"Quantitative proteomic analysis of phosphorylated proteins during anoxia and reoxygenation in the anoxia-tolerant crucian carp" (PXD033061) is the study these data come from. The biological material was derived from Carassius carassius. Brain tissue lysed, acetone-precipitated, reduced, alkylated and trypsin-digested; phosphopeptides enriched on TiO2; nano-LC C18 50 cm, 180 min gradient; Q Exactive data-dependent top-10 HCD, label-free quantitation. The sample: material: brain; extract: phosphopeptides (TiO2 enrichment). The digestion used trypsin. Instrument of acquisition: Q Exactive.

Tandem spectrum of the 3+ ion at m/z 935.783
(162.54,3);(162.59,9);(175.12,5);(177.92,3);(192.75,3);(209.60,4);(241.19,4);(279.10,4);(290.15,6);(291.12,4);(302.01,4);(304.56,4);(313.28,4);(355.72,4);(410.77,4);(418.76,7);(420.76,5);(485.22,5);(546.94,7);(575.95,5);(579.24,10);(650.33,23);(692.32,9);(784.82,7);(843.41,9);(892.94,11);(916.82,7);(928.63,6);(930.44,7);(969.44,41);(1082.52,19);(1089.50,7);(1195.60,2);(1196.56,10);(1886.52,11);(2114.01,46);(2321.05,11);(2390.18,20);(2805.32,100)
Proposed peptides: {"DGKDYITEVVGSSMQLIGDHQLEDR": "90%"}
Bonds covered: 10 of 24 | Stretches of unproven order: D1-D4, T7-V9, G11-Q15, G18-E23
Ion assignments: 175.12 is y1 +R; 290.15 is y2 +D; 969.44 is y8; 485.22 is y8++; 1082.52 is y9 +I; 1195.60 is y10 +L; 843.41 is y15++; 892.94 is y16++ +V; 2114.01 is y19 +TEV; 2390.18 is y21 +YI; 579.24 is b5; 692.32 is b6 +I